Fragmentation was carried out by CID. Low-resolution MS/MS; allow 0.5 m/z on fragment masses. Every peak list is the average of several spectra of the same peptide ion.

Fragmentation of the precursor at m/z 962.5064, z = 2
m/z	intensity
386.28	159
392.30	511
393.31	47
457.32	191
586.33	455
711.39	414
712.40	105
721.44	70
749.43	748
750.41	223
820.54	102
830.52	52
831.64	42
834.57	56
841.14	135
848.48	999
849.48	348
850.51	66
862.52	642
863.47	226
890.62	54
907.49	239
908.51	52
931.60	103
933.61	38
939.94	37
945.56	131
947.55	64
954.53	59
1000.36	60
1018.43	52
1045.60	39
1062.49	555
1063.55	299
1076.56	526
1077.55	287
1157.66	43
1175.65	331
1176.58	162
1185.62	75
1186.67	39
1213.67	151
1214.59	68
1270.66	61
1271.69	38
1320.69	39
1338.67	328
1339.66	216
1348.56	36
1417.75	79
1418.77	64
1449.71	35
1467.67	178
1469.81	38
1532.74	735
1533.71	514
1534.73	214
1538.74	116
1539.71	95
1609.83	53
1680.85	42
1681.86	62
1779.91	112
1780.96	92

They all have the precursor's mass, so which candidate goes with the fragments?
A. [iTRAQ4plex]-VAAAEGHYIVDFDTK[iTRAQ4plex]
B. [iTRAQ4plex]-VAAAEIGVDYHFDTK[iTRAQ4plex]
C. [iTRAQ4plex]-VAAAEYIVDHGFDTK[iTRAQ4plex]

C
Matched b and y ions stand at 13 for A, 14 for B and 21 for C.

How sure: 99%
Assigned peaks:
  848.48 y6
  749.43 b6
  1532.74 b13
  862.52 b7
  1062.49 y8
  1076.56 b9
  1533.71 b13 13C
  392.30 y2
  586.33 b5
  711.39 y5
  849.48 y6 13C
  1175.65 y9
  1338.67 y10
  1063.55 y8 13C
  1077.55 b9 13C
  863.47 b7 13C
  750.41 b6 13C
  1339.66 y10 13C
  457.32 b4
  1467.67 y11
  1176.58 y9 13C
  386.28 b3
  1213.67 b10
  841.14 y14^2+
  945.56 y7-H2O
  1538.74 y12
  712.40 y5 13C
  1539.71 y12 13C
  1417.75 b12
  1185.62 a10
  721.44 a6
  1214.59 b10 13C
  1418.77 b12 13C
  1270.66 b11
  834.57 a7
  1609.83 y13
  830.52 y6-H2O
  393.31 y2 13C
  1157.66 y9-H2O
  1680.85 y14
  1320.69 y10-H2O
  1045.60 y8-NH3
  1271.69 b11 13C
  933.61 a8
  1449.71 y11-H2O